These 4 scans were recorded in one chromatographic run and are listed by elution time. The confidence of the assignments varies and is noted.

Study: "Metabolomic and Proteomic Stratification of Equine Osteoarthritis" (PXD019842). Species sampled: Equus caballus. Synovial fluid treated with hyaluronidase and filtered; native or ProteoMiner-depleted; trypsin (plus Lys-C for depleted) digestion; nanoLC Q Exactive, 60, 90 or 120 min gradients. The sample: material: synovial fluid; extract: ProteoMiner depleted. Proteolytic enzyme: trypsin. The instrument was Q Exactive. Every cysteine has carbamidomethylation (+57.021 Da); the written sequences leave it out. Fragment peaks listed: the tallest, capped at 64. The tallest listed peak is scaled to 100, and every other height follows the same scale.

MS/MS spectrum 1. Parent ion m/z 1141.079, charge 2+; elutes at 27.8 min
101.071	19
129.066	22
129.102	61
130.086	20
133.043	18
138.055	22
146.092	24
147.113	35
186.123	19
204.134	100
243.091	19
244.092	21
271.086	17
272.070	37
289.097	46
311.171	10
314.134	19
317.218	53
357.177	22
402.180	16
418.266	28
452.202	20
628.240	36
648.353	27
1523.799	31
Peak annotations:
y1 +K 147.113
y2 +G 204.134
y3 +L 317.218
y4 +T 418.266
y6 +TE 648.353
y14 1523.799
b2 +QC 289.097
b3 +I 402.180
y1-H2O 129.102
y1-NH3 130.086
y2-H2O 186.123
b2-H2O 271.086
b2-NH3 272.070
b5-NH3 628.240
a1 101.071
int(AG) 129.066
int(NE) 244.092
int(INE) 357.177
Imm-C(cam) 133.043
Sequence: QCINEISAGDRYIITETLGK (probable)
Modifications: only the fixed ones
Calculated mass: 2280.1420 Da
Backbone bonds with an ion: 8 of 19

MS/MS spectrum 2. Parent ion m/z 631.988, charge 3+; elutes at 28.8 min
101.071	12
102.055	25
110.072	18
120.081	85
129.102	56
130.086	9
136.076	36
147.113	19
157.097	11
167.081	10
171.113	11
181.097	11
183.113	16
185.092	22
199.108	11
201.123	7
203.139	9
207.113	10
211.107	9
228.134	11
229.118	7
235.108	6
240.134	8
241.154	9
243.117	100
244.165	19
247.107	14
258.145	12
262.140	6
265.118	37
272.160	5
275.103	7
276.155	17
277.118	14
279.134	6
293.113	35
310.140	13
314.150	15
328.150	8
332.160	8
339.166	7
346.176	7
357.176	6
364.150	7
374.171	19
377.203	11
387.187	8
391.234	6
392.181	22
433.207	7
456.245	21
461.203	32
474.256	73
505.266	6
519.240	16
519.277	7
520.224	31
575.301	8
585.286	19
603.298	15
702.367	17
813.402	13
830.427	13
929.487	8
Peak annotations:
y1 +K 147.113
y2 +E 276.155
y3 +T 377.203
y4 +P 474.256
y5 +E 603.298
y6 +V 702.367
y7 +Q 830.427
y8 +V 929.487
b2 +EY 293.113
b3 +V 392.181
b4 +L 505.266
y1-H2O 129.102
y1-NH3 130.086
y2-H2O 258.145
y4-H2O 456.245
y4-NH3 2+ 229.118
y5-H2O 585.286
y7-NH3 813.402
b2-H2O 275.103
b3-H2O 374.171
a1 102.055
a2 265.118
int(PS-CO) 157.097
int(PS-H2O) 167.081
int(PT-CO) 171.113
int(PT-H2O) 181.097
int(PS) 185.092
int(PT) 199.108
int(SF-CO) 207.113
int(VQ) 228.134
int(SF) 235.108
int(FE) 277.118
int(EPT-H2O) 310.140
int(PSF-H2O) 314.150
int(EPT) 328.150
int(PSF) 332.160
int(EVQ-H2O) 339.166
int(EVQ) 357.176
int(SFE) 364.150
int(PSFE) 461.203
Imm-Q 101.071
Imm-F 120.081
Imm-Y 136.076
Sequence: EYVLPSFEVQVEPTEK (secure)
Modifications: none
Calculated mass: 1892.9408 Da
Backbone bonds with an ion: 11 of 15

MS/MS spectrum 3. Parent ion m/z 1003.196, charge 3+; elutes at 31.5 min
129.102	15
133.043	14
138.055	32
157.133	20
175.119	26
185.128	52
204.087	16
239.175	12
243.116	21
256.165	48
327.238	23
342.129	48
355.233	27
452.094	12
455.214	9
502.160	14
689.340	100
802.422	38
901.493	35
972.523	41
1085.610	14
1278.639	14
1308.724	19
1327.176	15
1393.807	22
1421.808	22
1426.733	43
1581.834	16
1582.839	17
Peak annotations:
y1 +R 175.119
y6 689.340
y7 +I 802.422
y8 +V 901.493
y9 +A 972.523
y10 +L 1085.610
y13 +PED 1426.733
y23 2+ 1327.176
b2 +IA 185.128
b3 +A 256.165
b4 +V 355.233
b12 1308.724
b13 +I 1421.808
b14 +C 1581.834
a2 157.133
a4 327.238
a13 1393.807
int(PED) 342.129
int(PEDL) 455.214
int(CPED) 502.160
Imm-C(cam) 133.043
b14 13C 1582.839
Sequence: IAAVVDVIREQNICPEDLAVIPMTANR (probable)
Modifications: only the fixed ones
Calculated mass: 3006.5631 Da
Backbone bonds with an ion: 12 of 26

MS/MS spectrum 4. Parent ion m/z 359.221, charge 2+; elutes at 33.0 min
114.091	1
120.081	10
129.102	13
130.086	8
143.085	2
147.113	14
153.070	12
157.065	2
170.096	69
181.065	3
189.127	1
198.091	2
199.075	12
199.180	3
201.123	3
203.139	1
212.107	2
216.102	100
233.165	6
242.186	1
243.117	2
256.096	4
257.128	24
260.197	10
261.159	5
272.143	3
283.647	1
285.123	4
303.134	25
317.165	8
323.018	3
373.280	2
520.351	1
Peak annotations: nothing assigned
Sequence: unidentified